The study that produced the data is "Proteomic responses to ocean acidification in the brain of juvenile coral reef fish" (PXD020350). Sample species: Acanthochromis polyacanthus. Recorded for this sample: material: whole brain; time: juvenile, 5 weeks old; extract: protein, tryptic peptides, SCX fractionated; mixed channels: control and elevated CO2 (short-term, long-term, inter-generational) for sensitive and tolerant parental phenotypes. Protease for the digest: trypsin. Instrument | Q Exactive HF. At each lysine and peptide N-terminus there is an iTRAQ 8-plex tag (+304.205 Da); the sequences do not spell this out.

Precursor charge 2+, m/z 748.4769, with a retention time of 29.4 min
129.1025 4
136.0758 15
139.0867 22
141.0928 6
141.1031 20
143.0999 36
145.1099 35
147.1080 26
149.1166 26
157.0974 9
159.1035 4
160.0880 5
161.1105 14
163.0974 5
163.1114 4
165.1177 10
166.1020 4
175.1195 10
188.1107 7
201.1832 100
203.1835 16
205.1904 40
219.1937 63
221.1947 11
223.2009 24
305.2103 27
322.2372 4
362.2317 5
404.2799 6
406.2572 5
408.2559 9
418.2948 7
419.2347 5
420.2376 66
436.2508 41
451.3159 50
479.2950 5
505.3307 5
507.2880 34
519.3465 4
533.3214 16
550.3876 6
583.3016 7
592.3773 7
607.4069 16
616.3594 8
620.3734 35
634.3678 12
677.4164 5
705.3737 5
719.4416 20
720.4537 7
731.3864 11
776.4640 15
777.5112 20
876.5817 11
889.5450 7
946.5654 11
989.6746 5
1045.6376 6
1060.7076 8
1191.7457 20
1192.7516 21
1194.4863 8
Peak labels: y1 +K = 451.32; y2 +V = 550.39; y3 +G = 607.41; y5 +GL = 777.51; y6 +V = 876.58; y7 +L = 989.67; y8 +A = 1060.71; b1 +M = 436.25; b2 +A = 507.29; b3 +L = 620.37; b4 +V = 719.44; b5 +G = 776.46; b6 +L = 889.55; b7 +G = 946.57; b8 +V = 1045.64; a1 = 408.26; a2 = 479.30; a3 = 592.38; tag ion = 305.21
What it could be:
* MALVGLGVK, probability 0.99
Modifications: only the fixed ones; Error: -1.7 ppm; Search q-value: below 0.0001; Source protein: Ubiquinol-cytochrome c reductase core protein 2a (A0A3Q1FGR6); Position in protein: 224-232; Taxon: Acanthochromis polyacanthus; Precursor neutral mass: 1494.939 Da; Stretches of unproven order: none